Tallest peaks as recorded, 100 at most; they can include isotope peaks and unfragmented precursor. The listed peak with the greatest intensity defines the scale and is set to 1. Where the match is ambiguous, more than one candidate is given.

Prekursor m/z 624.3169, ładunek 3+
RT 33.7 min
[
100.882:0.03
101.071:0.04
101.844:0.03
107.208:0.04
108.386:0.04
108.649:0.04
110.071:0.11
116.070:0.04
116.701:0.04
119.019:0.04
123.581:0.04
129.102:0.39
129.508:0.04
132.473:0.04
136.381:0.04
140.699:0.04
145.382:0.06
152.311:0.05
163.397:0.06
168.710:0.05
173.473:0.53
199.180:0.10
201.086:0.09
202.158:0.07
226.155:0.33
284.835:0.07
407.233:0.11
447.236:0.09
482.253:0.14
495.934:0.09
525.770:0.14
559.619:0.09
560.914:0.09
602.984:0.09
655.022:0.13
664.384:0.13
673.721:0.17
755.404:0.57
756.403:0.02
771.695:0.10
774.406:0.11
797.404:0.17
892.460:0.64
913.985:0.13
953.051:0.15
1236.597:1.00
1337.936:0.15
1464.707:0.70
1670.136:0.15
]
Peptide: IRNIEEHASADVEKM(ox)I, good
Modifications: oxidation on M15
Precursor error: +1.8 ppm
Cleavages seen: 6 of 15
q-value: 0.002
Neutral mass: 1869.929 Da
Order not fixed by the main ion series: I1-E6, A10-D11, V12-E13, K14-I16
Peak identities:
b11: 1236.597
b13: 1464.707
b7: 892.460
b6: 755.404
b9^2+: 525.770
b8^2+: 482.253
imm H: 110.071
y3: 407.233
precursor-CH4SO^3+: 602.984
b6 isotope: 756.403

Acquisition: The sample is from Homo sapiens. Conditions of this sample: material: B lymphoblastoid cells (EBV-transformed), HLA-DQ8 immunopurified peptides; extract: anti-HLA-DQ immunoaffinity, acid elution. No enzymatic digestion preceded the measurement of these peptides. Measured on Orbitrap Fusion.